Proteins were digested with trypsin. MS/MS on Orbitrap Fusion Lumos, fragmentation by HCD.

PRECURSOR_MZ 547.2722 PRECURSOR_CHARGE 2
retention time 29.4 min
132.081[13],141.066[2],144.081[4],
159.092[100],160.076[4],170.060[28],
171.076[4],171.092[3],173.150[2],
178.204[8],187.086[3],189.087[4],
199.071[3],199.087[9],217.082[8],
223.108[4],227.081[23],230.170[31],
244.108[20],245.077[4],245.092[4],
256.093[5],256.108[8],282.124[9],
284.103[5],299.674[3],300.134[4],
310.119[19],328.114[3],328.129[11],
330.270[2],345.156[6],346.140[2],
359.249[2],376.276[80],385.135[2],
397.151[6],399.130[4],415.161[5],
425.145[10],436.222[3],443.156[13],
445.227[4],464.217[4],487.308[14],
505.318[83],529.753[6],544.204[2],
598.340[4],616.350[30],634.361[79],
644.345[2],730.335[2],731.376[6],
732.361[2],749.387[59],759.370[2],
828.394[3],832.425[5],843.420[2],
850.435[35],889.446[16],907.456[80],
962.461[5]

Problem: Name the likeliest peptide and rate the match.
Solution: WGTDEEK(+229.16)
Posterior probability: 99%

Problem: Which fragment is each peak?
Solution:
- 159.09: Imm-W
- 189.09: internal TD-CO
- 199.07: internal TD-H2O
- 217.08: internal TD
- 230.17: whole tag
- 244.11: b2
- 245.08: internal DE
- 345.16: b3
- 359.25: y1-NH3
- 376.28: y1
- 445.23: y6-H2O^2
- 487.31: y2-H2O
- 505.32: y2
- 616.35: y3-H2O
- 634.36: y3
- 731.38: y4-H2O
- 732.36: y4-NH3
- 749.39: y4
- 832.43: y5-H2O
- 850.44: y5
- 889.45: y6-H2O
- 907.46: y6

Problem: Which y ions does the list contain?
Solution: y1, y2, y3, y4, y5 and y6.

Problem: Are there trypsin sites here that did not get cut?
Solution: Zero missed sites.

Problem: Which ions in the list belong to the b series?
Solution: b2 and b3.

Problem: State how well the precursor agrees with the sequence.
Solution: Taking 547.2718 as the calculated m/z, the error equals +0.7 ppm.